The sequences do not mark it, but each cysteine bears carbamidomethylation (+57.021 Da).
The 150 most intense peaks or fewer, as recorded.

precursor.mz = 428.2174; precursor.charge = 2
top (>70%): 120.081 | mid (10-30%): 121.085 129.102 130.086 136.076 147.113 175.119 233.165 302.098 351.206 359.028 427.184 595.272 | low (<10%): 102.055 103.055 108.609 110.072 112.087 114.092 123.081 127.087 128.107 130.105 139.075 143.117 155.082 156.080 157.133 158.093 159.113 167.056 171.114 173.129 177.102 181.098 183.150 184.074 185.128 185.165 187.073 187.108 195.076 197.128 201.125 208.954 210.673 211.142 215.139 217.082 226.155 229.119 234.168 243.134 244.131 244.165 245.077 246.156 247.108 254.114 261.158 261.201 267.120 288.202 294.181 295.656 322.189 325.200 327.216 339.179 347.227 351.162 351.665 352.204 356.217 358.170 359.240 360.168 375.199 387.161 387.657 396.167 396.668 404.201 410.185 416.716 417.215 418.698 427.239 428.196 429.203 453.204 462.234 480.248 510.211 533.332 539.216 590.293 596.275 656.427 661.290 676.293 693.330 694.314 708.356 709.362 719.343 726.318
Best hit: FLDEGFK
Estimated confidence: almost certain, 99%
Alternatives: -
Modified residues: none; Calculated monoisotopic mass: 854.4174 Da; Precursor error: +3.3 ppm; Intensity explained: 56%; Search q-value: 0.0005; Organism: Phaeodactylum tricornutum; Order not shown by the fragments: none
Identified fragments: y1 = 147.113; y2 = 294.181; y3 = 351.206; y4 = 480.248; y5 = 595.272; y6 = 708.356; b2 = 261.158; y1-18 = 129.102; y1-17 = 130.086; y4-18 = 462.234; a2 = 233.165; int EG = 187.073; int LD-28 = 201.125; int DE-28 = 217.082; int LD = 229.119; int DE = 245.077; int DEG = 302.098; Imm-E = 102.055; Imm-F = 120.081; Imm-F isotope = 121.085; y1-18 isotope = 130.105; a2 isotope = 234.168; y5 isotope = 596.275; y6 isotope = 709.362

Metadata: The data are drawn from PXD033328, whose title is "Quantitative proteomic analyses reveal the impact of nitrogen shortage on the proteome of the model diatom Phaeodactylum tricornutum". Taxonomy: Phaeodactylum tricornutum. Sample details: strain: Pt1 CCMP2561; material: cells; time: 7 days. Digest: trypsin. MS instrument: Q Exactive HF | fragmentation: HCD.